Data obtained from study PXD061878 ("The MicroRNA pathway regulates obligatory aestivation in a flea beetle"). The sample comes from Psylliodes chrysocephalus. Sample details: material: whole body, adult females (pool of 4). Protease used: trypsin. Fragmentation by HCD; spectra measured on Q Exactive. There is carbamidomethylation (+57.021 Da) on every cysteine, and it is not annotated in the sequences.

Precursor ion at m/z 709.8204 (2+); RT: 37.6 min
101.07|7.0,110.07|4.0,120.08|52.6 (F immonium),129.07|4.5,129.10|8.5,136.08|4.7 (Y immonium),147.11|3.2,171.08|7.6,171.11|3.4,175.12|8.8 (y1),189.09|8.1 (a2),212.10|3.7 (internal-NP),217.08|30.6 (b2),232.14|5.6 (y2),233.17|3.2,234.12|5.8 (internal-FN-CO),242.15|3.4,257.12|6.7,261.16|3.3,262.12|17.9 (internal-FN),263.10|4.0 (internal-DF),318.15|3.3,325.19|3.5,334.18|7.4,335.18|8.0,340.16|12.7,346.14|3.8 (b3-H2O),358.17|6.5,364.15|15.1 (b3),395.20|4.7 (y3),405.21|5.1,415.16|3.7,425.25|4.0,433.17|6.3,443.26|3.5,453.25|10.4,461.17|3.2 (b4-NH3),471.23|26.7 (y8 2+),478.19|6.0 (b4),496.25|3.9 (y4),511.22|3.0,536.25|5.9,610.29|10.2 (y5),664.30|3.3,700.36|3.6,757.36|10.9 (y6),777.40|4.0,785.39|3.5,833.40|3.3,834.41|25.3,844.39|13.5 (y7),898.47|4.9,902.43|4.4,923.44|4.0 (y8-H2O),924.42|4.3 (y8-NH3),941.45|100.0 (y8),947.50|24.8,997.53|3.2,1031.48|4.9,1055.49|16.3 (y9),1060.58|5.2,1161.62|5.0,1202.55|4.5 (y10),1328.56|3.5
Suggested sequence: TDFNPSFNTYGR
Confidence: 0.99
Other possibilities: none close
Taxon: Psylliodes chrysocephalus; Precursor neutral mass: 1417.626 Da; Order not fixed by the main ion series: T1-D2